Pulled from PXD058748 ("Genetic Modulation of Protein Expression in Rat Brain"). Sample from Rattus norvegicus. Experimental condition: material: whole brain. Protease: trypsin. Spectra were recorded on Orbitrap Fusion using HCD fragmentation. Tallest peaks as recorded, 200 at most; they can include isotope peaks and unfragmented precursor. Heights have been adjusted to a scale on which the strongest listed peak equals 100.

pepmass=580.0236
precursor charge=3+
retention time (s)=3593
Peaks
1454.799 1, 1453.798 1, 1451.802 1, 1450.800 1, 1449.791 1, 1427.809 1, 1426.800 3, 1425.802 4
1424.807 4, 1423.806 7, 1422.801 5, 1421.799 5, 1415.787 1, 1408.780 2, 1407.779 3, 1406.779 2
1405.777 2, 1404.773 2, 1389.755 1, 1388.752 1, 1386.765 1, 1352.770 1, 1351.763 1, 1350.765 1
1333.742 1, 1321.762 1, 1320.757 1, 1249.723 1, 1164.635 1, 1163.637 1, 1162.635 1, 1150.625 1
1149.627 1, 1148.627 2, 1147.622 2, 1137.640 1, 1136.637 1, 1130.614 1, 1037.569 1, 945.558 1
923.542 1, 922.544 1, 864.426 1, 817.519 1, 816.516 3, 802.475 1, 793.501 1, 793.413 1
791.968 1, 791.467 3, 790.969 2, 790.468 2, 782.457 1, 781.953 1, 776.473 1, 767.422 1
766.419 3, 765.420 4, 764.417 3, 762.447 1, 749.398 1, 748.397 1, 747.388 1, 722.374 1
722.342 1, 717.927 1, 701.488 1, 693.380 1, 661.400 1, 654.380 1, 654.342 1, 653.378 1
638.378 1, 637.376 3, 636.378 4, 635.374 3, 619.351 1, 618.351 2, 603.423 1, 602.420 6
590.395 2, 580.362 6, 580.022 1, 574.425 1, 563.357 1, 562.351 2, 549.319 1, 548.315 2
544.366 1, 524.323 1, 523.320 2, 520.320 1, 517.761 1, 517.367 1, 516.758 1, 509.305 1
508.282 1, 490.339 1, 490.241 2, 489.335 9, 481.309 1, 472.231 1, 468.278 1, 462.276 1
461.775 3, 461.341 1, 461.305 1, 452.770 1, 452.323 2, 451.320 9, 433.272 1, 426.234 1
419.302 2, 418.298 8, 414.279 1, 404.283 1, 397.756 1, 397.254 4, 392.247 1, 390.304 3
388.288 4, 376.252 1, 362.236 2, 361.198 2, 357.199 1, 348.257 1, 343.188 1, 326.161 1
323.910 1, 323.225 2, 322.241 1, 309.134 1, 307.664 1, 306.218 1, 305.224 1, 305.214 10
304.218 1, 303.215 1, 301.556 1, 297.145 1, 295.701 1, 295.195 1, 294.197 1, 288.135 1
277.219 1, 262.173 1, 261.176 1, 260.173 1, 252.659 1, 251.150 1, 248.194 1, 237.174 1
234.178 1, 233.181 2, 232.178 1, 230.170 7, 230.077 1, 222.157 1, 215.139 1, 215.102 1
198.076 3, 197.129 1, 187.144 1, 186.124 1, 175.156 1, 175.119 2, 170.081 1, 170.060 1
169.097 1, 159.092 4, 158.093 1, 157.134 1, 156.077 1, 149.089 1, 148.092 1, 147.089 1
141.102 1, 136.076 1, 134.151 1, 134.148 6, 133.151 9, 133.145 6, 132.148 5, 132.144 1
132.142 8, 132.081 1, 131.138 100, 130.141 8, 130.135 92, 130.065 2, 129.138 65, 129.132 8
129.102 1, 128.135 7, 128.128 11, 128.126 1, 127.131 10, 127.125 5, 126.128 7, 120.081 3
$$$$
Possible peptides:
* [+304.2071]-LAIVDEWRK[+304.2071] - 99%
Modifications: a TMTpro tag on the N-terminus and a TMTpro tag on K9
Formula: C68[13C]14H134N16[15N]4O20
Precursor error: +3.2 ppm
Bond coverage: 8 of 8
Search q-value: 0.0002
Organism: Rattus norvegicus
Stretches of unproven order: none
Assignments:
| m/z | ion |
|---|---|
| 126.13 | reporter |
| 127.13 | reporter |
| 127.13 | reporter |
| 128.13 | reporter |
| 128.13 | reporter |
| 128.14 | reporter |
| 129.13 | reporter |
| 129.14 | reporter |
| 130.14 | reporter |
| 130.14 | reporter |
| 131.14 | reporter |
| 132.14 | reporter |
| 132.14 | reporter |
| 132.15 | reporter |
| 133.15 | reporter |
| 133.15 | reporter |
| 134.15 | reporter |
| 134.15 | reporter |
| 159.09 | W immonium |
| 295.70 | y2-NH3 2+ |
| 304.22 | y2 2+ |
| 305.21 | whole tag |
| 306.22 | whole tag M+1 |
| 390.30 | a1 |
| 397.25 | y3 2+ |
| 397.76 | y3 2+ M+1 |
| 418.30 | b1 |
| 419.30 | b1 M+1 |
| 451.32 | y1 |
| 452.32 | y1 M+1 |
| 452.77 | y4-H2O 2+ |
| 461.34 | a2 |
| 461.78 | y4 2+ |
| 462.28 | y4 2+ M+1 |
| 472.23 | int EWR |
| 489.34 | b2 |
| 490.34 | b2 M+1 |
| 574.43 | a3 |
| 580.02 | p 3+ |
| 590.40 | y2-NH3 |
| 602.42 | b3 |
| 603.42 | b3 M+1 |
| 701.49 | b4 |
| 776.47 | y3-NH3 |
| 793.50 | y3 |
| 816.52 | b5 |
| 817.52 | b5 M+1 |
| 922.54 | y4 |
| 923.54 | y4 M+1 |
| 945.56 | b6 |
| 1037.57 | y5 |
| 1136.64 | y6 |
| 1137.64 | y6 M+1 |
| 1249.72 | y7 |
| 1320.76 | y8 |
| 1321.76 | y8 M+1 |